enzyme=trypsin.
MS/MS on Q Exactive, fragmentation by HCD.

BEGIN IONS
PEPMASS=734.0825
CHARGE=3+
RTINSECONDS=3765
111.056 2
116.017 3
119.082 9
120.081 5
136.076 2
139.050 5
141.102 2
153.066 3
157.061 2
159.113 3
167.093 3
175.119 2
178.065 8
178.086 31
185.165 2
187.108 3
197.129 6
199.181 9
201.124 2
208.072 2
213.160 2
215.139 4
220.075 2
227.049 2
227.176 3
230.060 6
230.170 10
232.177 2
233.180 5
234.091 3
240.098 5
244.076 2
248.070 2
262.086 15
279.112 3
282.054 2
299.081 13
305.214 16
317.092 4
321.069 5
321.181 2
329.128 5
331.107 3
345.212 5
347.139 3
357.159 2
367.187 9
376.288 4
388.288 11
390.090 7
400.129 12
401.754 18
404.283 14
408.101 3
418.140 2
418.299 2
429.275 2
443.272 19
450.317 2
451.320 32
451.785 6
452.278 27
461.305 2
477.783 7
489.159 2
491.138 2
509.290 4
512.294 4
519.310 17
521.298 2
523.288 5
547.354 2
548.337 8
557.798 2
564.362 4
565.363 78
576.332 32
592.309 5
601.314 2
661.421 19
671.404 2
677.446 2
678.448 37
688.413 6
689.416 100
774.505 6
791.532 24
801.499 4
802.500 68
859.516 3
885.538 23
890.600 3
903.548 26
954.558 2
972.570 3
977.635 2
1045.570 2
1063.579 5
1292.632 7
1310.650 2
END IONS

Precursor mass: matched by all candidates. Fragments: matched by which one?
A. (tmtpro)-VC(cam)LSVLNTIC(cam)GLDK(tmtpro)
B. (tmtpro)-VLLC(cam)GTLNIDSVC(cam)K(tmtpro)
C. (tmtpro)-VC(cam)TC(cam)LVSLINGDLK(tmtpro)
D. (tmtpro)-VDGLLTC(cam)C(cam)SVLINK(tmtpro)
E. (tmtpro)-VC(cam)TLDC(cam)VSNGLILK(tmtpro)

(tmtpro)-VDGLLTC(cam)C(cam)SVLINK(tmtpro), option D. Matched b and y ion counts: 2 for A, 2 for B, 2 for C, 14 for D and 2 for E.

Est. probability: 99%
Fragment ions: int SV-CO 159.11, int VL-CO 185.17, int SV 187.11, int LT-H2O 197.13, int LL-CO 199.18, int VL 213.16, int LT 215.14, int C(cam)S-CO 220.08, int LL 227.18, int C(cam)S-H2O 230.06, int TC(cam)-CO 234.09, int TC(cam)-H2O 244.08, int C(cam)S 248.07, int TC(cam) 262.09, whole tag 305.21, int C(cam)C(cam) 321.07, int C(cam)SV-H2O 329.13, int C(cam)SV 347.14, a1+ 376.29, int C(cam)C(cam)S-H2O 390.09, b1+ 404.28, int C(cam)C(cam)S 408.10, y1+ 451.32, b2+ 519.31, y2-H2O+ 547.35, a3+ 548.34, y2+ 565.36, b3+ 576.33, y3-NH3+ 661.42, b4-H2O+ 671.40, y3+ 678.45, b4+ 689.42, y4-NH3+ 774.51, y4+ 791.53, b5+ 802.50, b6-H2O+ 885.54, y5+ 890.60, b6+ 903.55, y6+ 977.64, b7-H2O+ 1045.57, b7+ 1063.58, b9-H2O+ 1292.63, b9+ 1310.65